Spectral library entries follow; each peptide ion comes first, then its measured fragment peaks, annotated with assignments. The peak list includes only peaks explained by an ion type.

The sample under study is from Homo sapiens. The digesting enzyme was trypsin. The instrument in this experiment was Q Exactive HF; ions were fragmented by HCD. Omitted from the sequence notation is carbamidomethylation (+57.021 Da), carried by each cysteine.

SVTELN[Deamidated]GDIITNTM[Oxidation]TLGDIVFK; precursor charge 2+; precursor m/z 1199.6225
187.108/31 b(2)
213.088/18 internal TE-H2O
231.100/45 internal TE
270.146/25 b(3)-H2O
288.085/16 internal N[Deamidated]GD
288.157/22 b(3)
294.183/50 y(2)
344.185/32 internal TEL
393.255/35 y(3)
399.190/62 b(4)-H2O
417.201/54 b(4)
502.286/17 a(5)
506.341/28 y(4)
512.281/32 b(5)-H2O
530.291/30 b(5)
621.350/16 y(5)
678.385/60 y(6)
702.330/15 b(7)
791.470/22 y(7)
799.355/19 b(8)-H2O
817.362/34 b(8)
892.521/25 y(8)
912.439/19 b(9)-H2O
930.450/20 b(9)
1039.539/19 y(9)
1043.522/15 b(10)
1140.591/28 y(10)
1190.620/23 p-H2O^2
1254.644/38 y(11)
1291.687/43 y(12)-CH4SO
1355.701/100 y(12)
1581.837/24 y(14)
Estimated probability: 95%